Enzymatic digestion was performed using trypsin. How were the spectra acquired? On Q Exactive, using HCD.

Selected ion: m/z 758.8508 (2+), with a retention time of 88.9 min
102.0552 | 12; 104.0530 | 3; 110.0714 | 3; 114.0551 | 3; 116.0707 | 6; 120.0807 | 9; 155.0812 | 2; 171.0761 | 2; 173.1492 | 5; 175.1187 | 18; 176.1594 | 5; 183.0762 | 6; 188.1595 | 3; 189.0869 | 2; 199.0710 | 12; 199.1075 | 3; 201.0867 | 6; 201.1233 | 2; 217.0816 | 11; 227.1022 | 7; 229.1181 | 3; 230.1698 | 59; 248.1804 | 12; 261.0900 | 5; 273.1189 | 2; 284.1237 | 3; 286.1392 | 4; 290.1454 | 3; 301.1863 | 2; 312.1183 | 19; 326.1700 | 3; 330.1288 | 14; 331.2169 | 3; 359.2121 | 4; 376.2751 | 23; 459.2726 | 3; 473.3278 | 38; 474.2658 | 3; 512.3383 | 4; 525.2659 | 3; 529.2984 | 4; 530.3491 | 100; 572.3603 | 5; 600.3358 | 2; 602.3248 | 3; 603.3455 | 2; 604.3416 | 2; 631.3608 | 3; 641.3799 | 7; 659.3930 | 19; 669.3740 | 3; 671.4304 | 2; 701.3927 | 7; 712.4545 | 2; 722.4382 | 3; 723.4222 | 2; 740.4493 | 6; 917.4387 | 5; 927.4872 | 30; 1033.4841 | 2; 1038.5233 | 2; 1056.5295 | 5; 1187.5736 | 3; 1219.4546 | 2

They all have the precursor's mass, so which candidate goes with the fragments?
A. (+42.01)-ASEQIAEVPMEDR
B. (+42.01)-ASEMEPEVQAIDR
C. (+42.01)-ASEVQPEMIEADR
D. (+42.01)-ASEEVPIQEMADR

B

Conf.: 0.99
Annotated peaks:
y1 +R	175.1187
y2 +D	290.1454
y4 +AI	474.2658
y5 +Q	602.3248
y6 +V	701.3927
y8 +PE	927.4872
y9 +E	1056.5295
y10 +M	1187.5736
b1 +(+42.01)-A	114.0551
b2 +S	201.0867
b3 +E	330.1288
y2-NH3	273.1189
y9-H2O	1038.5233
b2-H2O	183.0762
b3-H2O	312.1183
PEV internal	326.1700
PEVQA internal	525.2659
imm. E	102.0552
imm. M	104.0530